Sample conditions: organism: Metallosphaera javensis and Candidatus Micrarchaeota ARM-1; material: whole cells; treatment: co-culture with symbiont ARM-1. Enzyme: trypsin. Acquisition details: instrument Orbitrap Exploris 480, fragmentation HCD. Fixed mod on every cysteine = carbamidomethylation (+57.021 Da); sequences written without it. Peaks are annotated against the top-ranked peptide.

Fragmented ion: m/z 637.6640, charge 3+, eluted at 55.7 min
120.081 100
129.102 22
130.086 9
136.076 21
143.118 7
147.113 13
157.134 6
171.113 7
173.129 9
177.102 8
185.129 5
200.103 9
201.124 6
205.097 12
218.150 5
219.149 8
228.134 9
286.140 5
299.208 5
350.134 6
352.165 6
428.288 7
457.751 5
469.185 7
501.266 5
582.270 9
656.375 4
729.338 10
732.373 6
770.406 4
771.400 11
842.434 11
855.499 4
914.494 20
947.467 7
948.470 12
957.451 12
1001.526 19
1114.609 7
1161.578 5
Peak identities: 147.113 -> y1 +K; 428.288 -> y4 +PAL; 656.375 -> y6 +NN; 770.406 -> y7 +N; 469.185 -> b4; 582.270 -> b5 +I; 729.338 -> b6 +F; 842.434 -> b7 +I; 957.451 -> b8 +D; 129.102 -> y1-H2O; 130.086 -> y1-NH3; 157.134 -> internal LA-CO; 185.129 -> internal LA; 120.081 -> imm. F
Putative peptide: MAHEIFIDLANNNPALK - 0.98
Theoretical neutral mass: 1909.9720 Da
Intensity explained: 50%
Bonds covered: 9 of 16
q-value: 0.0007
Observed mass: 1909.970 Da
Order not shown by the fragments: M1-E4, L9-A10, P14-L16